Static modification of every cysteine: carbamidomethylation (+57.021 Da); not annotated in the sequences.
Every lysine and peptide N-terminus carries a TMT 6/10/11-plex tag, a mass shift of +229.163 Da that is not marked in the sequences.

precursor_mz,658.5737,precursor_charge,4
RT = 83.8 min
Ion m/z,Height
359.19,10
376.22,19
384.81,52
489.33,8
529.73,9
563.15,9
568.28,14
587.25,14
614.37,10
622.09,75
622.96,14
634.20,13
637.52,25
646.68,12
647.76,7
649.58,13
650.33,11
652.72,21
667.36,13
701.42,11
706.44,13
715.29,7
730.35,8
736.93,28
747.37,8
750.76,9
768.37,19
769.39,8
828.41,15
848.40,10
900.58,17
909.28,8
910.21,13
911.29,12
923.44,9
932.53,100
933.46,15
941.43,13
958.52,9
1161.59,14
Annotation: y(18) 2+ 932.53; y(18) 3+ 622.09; b(5) 2+ 384.81; b(5) 768.37; b(3) 568.28; b(4) 667.36; y(16) 2+ or b(6)-NH3 848.40; y(18)-H2O 2+ 923.44; y(14) 2+ 747.37; b(5) M+1 769.39; y(8)-H2O 730.35
First choice: IPQVTPADSGEYVCHVSN(+0.98)GAGSR
Chance of being right: 0.60
Close rivals: anything else [0.40]
Observed mass: 2630.266 Da

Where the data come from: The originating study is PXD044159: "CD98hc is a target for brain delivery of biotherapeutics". Sample source (organism): Homo sapiens. Protease used: trypsin. Precursors were fragmented using CID; instrument: Orbitrap Fusion. Fragments were measured at unit resolution, so match them within 0.5 m/z.